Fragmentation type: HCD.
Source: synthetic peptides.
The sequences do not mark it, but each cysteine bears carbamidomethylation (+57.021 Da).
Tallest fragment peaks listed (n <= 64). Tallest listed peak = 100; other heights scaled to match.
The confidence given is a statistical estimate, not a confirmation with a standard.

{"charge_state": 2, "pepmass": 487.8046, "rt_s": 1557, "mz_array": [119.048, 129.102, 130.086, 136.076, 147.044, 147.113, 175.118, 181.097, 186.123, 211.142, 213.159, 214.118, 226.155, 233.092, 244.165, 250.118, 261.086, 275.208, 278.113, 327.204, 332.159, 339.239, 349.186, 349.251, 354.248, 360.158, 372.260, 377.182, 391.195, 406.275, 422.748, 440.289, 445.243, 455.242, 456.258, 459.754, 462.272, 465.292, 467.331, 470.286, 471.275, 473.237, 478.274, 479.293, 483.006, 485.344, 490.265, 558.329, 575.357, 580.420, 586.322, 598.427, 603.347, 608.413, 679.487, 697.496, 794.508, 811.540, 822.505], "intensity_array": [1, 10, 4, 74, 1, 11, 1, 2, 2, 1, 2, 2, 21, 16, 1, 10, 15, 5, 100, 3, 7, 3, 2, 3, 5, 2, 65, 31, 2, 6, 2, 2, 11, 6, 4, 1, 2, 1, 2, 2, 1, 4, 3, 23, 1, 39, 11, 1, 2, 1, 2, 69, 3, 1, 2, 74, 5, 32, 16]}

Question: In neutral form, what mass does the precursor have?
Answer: In daltons, 973.595, from (m/z − 1.00728) × 2.

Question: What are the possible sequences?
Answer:
- YNVLLPKK (almost certain)

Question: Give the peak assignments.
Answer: {"y1-18": 129.10, "y1-17": 130.09, "Imm-Y": 136.08, "y1": 147.11, "int(NV-28)": 186.12, "int(LP)": 211.14, "int(VL)": 213.16, "int(NV)": 214.12, "int(PK)": 226.16, "a2": 250.12, "b2-17": 261.09, "y2": 275.21, "b2": 278.11, "int(NVL)": 327.20, "int(LPK)": 339.24, "a3": 349.19, "y6^2": 349.25, "y3-18": 354.25, "b3-17": 360.16, "y3": 372.26, "b3": 377.18, "y7^2": 406.28, "int(NVLL)": 440.29, "a4": 462.27, "y4-18": 467.33, "b4-17": 473.24, "prec-17^2": 479.29, "y4": 485.34, "b4": 490.27, "a5": 575.36, "b5-17": 586.32, "y5": 598.43, "b5": 603.35, "y6": 697.50, "y7-17": 794.51, "y7": 811.54}

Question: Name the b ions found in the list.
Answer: b2, b3, b4 and b5.

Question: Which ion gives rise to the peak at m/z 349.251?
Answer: Ion: y6^2. m/z: 349.251. Corresponds to the last 6 residues (VLLPKK), charge 2+.

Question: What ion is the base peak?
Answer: At m/z 278.113 the ion is b2, which denotes the first 2 residues (YN), charge 1+.

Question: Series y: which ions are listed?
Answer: y1, y2, y3, y4, y5, y6 and y7.